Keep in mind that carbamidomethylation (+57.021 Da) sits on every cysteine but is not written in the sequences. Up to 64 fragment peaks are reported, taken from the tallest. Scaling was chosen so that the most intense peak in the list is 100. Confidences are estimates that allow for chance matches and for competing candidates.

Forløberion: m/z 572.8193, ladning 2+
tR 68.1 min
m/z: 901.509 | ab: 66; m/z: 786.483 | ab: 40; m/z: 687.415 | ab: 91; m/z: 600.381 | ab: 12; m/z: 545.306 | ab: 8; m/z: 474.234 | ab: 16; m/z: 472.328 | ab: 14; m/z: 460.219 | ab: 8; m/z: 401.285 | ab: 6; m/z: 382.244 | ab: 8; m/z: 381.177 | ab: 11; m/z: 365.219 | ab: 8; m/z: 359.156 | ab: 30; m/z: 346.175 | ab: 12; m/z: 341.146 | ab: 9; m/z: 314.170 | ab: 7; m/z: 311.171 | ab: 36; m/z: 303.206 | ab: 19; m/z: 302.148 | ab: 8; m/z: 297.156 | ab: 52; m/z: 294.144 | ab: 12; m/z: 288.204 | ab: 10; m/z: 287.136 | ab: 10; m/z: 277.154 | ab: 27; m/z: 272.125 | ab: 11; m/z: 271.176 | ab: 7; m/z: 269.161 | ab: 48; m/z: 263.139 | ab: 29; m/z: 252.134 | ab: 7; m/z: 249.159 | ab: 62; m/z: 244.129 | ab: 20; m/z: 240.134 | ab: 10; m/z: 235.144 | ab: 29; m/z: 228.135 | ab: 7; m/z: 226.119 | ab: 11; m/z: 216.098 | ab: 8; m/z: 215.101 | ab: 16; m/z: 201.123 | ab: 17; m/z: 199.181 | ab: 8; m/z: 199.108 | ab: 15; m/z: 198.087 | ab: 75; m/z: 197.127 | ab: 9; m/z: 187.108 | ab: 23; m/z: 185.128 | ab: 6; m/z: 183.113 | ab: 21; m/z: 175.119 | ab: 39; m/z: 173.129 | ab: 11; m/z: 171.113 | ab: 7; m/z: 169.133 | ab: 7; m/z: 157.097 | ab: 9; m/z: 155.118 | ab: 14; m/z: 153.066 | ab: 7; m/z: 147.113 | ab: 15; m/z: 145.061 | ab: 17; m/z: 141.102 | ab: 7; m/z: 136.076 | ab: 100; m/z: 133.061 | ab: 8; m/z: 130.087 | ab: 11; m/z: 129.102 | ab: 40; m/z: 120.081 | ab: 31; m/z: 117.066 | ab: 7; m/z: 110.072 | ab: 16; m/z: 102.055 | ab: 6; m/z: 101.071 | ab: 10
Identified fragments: y1 at 175.12; y2 at 288.20; y3 at 401.29; y4 at 472.33; y5 at 600.38; y6 at 687.42; y7 at 786.48; y8 at 901.51; b2 at 145.06; b3 at 244.13; b4 at 359.16; y2-NH3 at 271.18; b3-H2O at 226.12; b4-H2O at 341.15; a2 at 117.07; GVD internal at 272.13; SQA internal at 287.14; VDV internal at 314.17; Q immonium at 101.07
Sequence: SGVDVSQALIR, high
Modifications: none
Intensity explained: 32%
Residues whose order the peaks leave open: S1-G2

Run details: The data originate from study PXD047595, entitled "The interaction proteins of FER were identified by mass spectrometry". organism=Arabidopsis thaliana. Conditions of this sample: genotype: FER-GFP transgenic; treatment: FER-GFP pull-down. The digesting enzyme was trypsin. Acquisition details: instrument Q Exactive Plus, fragmentation HCD.